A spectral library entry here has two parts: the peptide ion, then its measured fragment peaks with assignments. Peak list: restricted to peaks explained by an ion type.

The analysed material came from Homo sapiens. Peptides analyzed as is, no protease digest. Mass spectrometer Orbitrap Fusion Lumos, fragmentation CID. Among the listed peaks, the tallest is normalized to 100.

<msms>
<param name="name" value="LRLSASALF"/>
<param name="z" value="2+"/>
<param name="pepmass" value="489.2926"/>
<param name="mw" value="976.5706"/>
<masses>166.087 201.124 261.160 270.193 279.171 341.206 350.211 397.749 406.754 437.240 470.309 541.345 628.380 681.406 699.417 708.390 812.501</masses>
<heights>28.1 1.4 1.7 2.0 12.5 1.8 12.1 19.2 62.1 1.7 1.9 4.2 4.0 3.1 40.6 1.4 100.0</heights>
<ion>"y1" "internal-LS" "y2-H2O" "b2" "y2" "b7-H2O(2+)" "y3" "b8-H2O(2+)" "b8(2+)" "y4" "b4" "b5" "b6" "b7-H2O" "b7" "y7" "b8"</ion>
</msms>
Chance of being right: 0.99

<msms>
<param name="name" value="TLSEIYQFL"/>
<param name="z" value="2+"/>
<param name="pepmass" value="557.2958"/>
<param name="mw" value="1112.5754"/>
<masses>279.171 292.130 330.167 389.219 390.203 407.230 413.204 431.214 526.289 570.294 683.377 689.351 707.364 812.420 817.411 835.423 899.453 964.480 982.493</masses>
<heights>36.6 10.6 2.6 7.7 5.9 34.5 6.3 12.6 72.2 100.0 8.6 9.6 40.3 2.2 8.3 51.4 3.0 7.9 29.9</heights>
<ion>"y2" "internal-YQ" "internal-LSE" "y3-H2O" "y3-NH3" "y3" "b4-H2O" "b4" "b5-H2O" "y4" "y5" "b6-H2O" "b6" "y6" "b7-H2O" "b7" "y7" "b8-H2O" "b8"</ion>
</msms>
Chance of being right: 0.99

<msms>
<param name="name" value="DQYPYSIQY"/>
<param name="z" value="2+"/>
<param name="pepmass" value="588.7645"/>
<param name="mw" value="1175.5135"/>
<masses>182.080 292.128 293.112 310.139 407.158 423.223 510.256 667.271 754.304 770.368 867.386 995.446</masses>
<heights>9.6 11.5 9.3 46.7 40.3 55.7 31.5 63.7 46.5 83.7 87.9 100.0</heights>
<ion>"y1" "y2-H2O" "y2-NH3" "y2" "b3" "y3" "y4" "b5" "b6" "y6" "b7" "b8"</ion>
</msms>
Chance of being right: 0.99

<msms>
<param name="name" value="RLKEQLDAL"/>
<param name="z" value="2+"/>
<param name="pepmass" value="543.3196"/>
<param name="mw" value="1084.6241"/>
<masses>203.140 270.193 375.736 376.228 384.740 398.289 433.250 433.741 442.254 468.768 477.775 527.332 655.390 768.474 883.504</masses>
<heights>6.6 13.0 10.6 4.8 19.3 14.5 14.3 18.5 100.0 24.8 59.5 15.6 22.5 22.7 14.2</heights>
<ion>"y2" "b2" "b6-H2O(2+)" "b6-NH3(2+)" "b6(2+)" "b3" "b7-H2O(2+)" "b7-NH3(2+)" "b7(2+)" "b8-H2O(2+)" "b8(2+)" "b4" "b5" "b6" "b7"</ion>
</msms>
Chance of being right: 0.99

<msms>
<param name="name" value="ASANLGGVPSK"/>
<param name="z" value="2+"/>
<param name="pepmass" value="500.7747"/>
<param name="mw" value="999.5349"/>
<masses>212.103 313.188 331.198 344.158 421.741 429.248 430.267 439.231 440.215 457.242 487.290 544.310 554.260 652.343 653.327 657.396 670.354 771.440 842.474</masses>
<heights>1.8 9.9 100.0 2.8 6.1 2.0 5.3 7.5 15.8 22.2 2.4 69.1 2.5 9.7 46.3 8.4 27.4 13.3 11.4</heights>
<ion>"b3-H2O" "y3-H2O" "y3" "b4" "y9(2+)" "a5" "y4" "b5-H2O" "b5-NH3" "b5" "y5" "y6" "b7-NH3" "b8-H2O" "b8-NH3" "y7" "b8" "y8" "y9"</ion>
</msms>
Chance of being right: 0.99